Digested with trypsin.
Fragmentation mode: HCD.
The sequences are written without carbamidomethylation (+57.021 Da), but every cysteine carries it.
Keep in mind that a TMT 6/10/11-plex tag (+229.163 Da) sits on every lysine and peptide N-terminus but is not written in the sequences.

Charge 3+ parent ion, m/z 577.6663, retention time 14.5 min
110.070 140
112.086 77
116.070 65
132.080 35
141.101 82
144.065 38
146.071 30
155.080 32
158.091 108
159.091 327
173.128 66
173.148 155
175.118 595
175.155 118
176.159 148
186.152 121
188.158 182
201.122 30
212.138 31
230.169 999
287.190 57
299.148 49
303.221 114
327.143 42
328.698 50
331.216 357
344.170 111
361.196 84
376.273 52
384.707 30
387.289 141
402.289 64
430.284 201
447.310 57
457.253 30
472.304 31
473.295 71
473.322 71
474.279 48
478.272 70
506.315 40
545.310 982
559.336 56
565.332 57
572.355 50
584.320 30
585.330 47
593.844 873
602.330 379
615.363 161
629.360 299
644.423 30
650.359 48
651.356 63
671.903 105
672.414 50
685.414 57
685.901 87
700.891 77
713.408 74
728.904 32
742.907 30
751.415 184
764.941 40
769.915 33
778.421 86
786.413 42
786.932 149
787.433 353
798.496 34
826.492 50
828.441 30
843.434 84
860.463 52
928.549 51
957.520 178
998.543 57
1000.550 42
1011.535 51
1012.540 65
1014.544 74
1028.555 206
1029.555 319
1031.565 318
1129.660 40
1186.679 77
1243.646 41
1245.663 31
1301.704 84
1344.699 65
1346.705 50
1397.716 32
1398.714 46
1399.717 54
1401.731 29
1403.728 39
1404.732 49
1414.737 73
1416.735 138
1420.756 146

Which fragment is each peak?
y1+ (175.118) | y2+ (361.196) | y5++ (473.295) | y7+ (1129.660) | y7++ (565.332) | y8+ (1186.679) | y8++ (593.844) | y9+ (1301.704) | y9++ (651.356) | y10++ (700.891) | b1+ (331.216) | b2+ (430.284) | b3+ (545.310) | b4+ (602.330) | b6+ (786.413) | b9++ (685.901) | y1-NH3+ (158.091) | y2-NH3+ (344.170) | y5-NH3+ (928.549) | y8-NH3++ (585.330) | b4-H2O+ (584.320) | a1+ (303.221) | a2+ (402.289) | imm R-NH3 (112.086) | imm W (159.091) | whole tag (230.169)

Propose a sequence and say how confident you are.
TVDGPSRKAWR
How sure: 90%

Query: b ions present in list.
b1, b2, b3, b4, b6 and b9.

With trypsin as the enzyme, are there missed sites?
The peptide has 2, after R7 and K8.

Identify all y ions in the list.
y1, y2, y5, y7, y8, y9 and y10.

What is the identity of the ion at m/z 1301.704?
Ion: y9+. m/z: 1301.704. Corresponds to the last 9 residues (DGPSRKAWR), charge 1+.